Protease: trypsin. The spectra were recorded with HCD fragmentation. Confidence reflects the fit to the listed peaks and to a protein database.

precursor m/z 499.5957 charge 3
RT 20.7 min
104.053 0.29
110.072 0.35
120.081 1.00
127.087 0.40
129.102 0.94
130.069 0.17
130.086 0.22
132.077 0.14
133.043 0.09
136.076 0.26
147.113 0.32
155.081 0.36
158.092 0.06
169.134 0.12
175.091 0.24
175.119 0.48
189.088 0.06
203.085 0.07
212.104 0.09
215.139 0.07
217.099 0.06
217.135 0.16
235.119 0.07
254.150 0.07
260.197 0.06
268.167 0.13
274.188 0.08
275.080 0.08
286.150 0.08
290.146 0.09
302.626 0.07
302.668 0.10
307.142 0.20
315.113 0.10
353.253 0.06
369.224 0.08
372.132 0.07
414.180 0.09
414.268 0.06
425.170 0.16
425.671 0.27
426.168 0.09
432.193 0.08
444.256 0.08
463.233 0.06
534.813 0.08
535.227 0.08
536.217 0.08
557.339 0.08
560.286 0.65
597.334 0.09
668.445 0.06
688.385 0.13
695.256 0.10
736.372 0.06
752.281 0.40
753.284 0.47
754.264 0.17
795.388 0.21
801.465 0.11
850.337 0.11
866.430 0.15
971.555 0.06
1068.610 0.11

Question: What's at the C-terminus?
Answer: K (lysine).

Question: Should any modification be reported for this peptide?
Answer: Yes. The peptide carries the following: carbamidomethylation on C4 and carbamidomethylation on C13.

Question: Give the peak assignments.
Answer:
- 147.113: y1 +K
- 307.142: y2 +C[Carbamidomethyl]
- 463.233: y4 +GV
- 560.286: y5 +P
- 688.385: y6 +K
- 801.465: y7 +I
- 971.555: y9 +GI
- 1068.610: y10 +P
- 534.813: y10^2
- 155.081: b2 +GP
- 129.102: y1-H2O
- 130.086: y1-NH3
- 127.087: a2
- 254.150: internal PGV
- 268.167: internal PGI
- 315.113: internal C[Carbamidomethyl]PG
- 372.132: internal PNC[Carbamidomethyl]
- 414.180: internal PGVC[Carbamidomethyl]
- 133.043: imm. C(cam)

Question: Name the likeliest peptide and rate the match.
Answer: GPNC[Carbamidomethyl]PGIIKPGVC[Carbamidomethyl]K
P(correct): 99%

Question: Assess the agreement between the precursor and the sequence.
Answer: By calculation the m/z is 499.5953, which means an error of +0.9 ppm.

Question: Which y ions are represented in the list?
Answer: y1, y2, y4, y5, y6, y7, y9 and y10.